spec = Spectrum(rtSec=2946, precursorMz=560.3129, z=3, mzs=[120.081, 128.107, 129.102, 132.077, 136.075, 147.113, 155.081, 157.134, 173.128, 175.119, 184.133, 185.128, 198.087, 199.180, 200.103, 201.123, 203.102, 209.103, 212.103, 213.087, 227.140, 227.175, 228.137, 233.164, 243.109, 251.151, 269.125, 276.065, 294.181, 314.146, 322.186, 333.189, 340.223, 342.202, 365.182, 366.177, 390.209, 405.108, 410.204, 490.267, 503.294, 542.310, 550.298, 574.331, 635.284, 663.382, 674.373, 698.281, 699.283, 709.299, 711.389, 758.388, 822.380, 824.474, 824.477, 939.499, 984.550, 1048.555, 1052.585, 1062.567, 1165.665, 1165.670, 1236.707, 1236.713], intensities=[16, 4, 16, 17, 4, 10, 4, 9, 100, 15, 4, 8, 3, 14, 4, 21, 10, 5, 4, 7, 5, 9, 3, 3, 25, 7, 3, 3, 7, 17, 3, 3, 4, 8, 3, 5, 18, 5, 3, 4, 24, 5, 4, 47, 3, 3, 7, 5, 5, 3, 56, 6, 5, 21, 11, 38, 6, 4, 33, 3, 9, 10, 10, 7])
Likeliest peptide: SLNQALLDLHALGSAR 99%
Elemental formula: C72H123N23O23; Monoisotopic mass: 1677.9162 Da; Error: +0.4 ppm; Explained intensity: 70%; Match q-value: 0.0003
Annotated peaks:
mz,ion
157.134,int. AL-CO
173.128,a2
175.119,y1
185.128,int. AL
199.180,int. LL-CO
200.103,int. QA
201.123,b2
209.103,int. HA
227.175,int. LL
243.109,int. NQ
251.151,int. LH
314.146,int. NQA
322.186,int. LHA
333.189,y3
342.202,int. LLD
366.177,int. DLH
390.209,y4
503.294,y5
574.331,y6
674.373,y13-NH3(2+)
711.389,y7
824.474,y8
939.499,y9
1052.585,y10
1165.670,y11
1236.707,y12

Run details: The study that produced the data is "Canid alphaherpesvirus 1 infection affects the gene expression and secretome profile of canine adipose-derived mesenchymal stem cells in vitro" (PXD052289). The sample derives from Canis lupus familiaris. The peptides come from proteins digested with trypsin. Instrument = Q Exactive Plus.